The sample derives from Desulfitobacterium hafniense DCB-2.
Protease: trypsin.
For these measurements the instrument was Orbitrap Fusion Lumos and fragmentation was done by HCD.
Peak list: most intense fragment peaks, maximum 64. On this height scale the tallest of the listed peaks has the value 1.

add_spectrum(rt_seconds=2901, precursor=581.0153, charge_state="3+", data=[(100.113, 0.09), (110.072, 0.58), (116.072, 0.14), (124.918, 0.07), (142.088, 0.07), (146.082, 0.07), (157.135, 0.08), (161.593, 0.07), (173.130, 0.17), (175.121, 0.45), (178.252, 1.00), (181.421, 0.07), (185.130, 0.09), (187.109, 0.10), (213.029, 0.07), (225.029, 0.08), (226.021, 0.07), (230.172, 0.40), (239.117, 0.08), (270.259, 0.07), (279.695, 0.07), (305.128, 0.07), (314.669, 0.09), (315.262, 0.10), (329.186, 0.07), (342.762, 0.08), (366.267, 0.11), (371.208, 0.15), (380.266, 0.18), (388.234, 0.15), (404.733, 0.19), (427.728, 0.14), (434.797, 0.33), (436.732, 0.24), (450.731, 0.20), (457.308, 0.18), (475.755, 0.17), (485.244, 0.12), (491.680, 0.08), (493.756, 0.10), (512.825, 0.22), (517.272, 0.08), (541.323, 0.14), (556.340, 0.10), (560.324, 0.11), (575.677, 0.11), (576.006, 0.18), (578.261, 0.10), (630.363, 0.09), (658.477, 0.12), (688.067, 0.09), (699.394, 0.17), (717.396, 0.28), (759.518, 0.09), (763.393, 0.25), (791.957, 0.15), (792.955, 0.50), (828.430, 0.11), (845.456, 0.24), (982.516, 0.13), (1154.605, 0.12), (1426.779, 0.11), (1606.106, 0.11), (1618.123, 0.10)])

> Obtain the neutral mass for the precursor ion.
1740.024 Da, obtained as 3 × (m/z − 1.00728).

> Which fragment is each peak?
175.121 = y1, 388.234 = y3, 517.272 = y4, 630.363 = y5, 717.396 = y6, 845.456 = y7, 982.516 = y8, 1154.605 = y10, 658.477 = b2, 759.518 = b3, 380.266 = b3^2+, 512.825 = b5^2+, 556.340 = b6^2+, 371.208 = y3-NH3, 828.430 = y7-NH3, 329.186 = internal QSL, 110.072 = imm. H, 230.172 = cleaved tag

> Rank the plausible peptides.
(tmt)-K(tmt)ATHQSLENVR
How sure: secure, 99%
Alternative assignments: nothing close